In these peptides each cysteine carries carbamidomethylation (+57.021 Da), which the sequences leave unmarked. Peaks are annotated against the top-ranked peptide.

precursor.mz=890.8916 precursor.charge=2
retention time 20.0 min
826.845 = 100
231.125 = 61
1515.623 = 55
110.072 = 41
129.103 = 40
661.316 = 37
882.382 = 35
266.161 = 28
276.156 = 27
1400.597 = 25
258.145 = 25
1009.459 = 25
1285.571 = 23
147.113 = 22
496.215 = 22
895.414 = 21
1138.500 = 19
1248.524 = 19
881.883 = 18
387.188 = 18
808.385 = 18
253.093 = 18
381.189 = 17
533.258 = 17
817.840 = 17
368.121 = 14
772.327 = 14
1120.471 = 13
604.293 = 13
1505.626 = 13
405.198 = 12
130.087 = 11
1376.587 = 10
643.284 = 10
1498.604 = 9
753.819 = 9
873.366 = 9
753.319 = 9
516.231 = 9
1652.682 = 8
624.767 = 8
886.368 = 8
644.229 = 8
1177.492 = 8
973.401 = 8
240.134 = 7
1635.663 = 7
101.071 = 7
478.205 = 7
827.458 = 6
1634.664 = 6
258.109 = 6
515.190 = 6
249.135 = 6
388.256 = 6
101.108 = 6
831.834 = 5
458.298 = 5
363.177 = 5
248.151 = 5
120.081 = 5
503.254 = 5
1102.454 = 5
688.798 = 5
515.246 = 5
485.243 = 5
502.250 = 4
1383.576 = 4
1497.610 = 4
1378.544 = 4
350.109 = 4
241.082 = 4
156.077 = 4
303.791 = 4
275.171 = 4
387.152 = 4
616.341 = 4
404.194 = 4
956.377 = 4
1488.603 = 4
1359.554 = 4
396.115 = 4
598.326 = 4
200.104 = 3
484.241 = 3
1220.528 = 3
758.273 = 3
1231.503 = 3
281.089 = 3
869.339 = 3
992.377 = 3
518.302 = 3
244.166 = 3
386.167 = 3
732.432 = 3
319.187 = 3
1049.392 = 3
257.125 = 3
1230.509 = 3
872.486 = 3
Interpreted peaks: y1 at 147.113, y2 at 276.156, y3 at 405.198, y4 at 533.258, y5 at 604.293, y6 at 661.316, y7 at 808.385, y8 at 895.414, y9 at 1009.459, y10 at 1138.500, y11 at 1285.571, y12 at 1400.597, y13 at 1515.623, y14 at 1652.682, y14²⁺ at 826.845, b2 at 266.161, b3 at 381.189, b4 at 496.215, b5 at 643.284, b6 at 772.327, b7 at 886.368, b8 at 973.401, b9 at 1120.471, b10 at 1177.492, b11 at 1248.524, b11²⁺ at 624.767, b12 at 1376.587, b12²⁺ at 688.798, b13 at 1505.626, b13²⁺ at 753.319, b14 at 1634.664, b14²⁺ at 817.840, y1-H2O at 129.103, y1-NH3 at 130.087, y2-H2O at 258.145, y3-H2O at 387.188, y4-H2O at 515.246, y4-NH3 at 516.231, y12-NH3 at 1383.576, y13-H2O at 1497.610, y13-NH3 at 1498.604, y14-NH3 at 1635.663, b2-H2O at 248.151, b2-NH3 at 249.135, b3-H2O at 363.177, b4-H2O at 478.205, b7-NH3 at 869.339, b8-NH3 at 956.377, b9-H2O at 1102.454, b11-H2O at 1230.509, b11-NH3 at 1231.503, b12-NH3 at 1359.554, b13-NH3 at 1488.603, a1 at 101.108, a11 at 1220.528, prec-H2O²⁺ at 881.883, prec-NH3²⁺ at 882.382, internal AQ at 200.104, internal HD at 253.093, internal GAQ at 257.125, internal QE at 258.109, internal HDD at 368.121, internal GAQE at 386.167, internal QEE at 387.152, internal FGAQ at 404.194, internal HDDF at 515.190, imm Q at 101.071, imm H at 110.072, imm F at 120.081, b13²⁺+i at 753.819
First choice: KHDDFENSFGAQEEK
Confidence in the match: 99%
PTMs: none
Calculated monoisotopic mass: 1779.7700 Da
Error: -0.8 ppm
Share of listed intensity explained: 84%
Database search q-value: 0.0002
Protein: Spectrin alpha chain, non-erythrocytic 1-like (LOC116308157, A0A6P8J9G7)

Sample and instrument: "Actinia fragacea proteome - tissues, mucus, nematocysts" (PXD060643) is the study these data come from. Sample source (organism): Actinia fragacea. The proteins were cleaved with trypsin. The peptide ions were fragmented by HCD; the mass spectrometer was Q Exactive HF.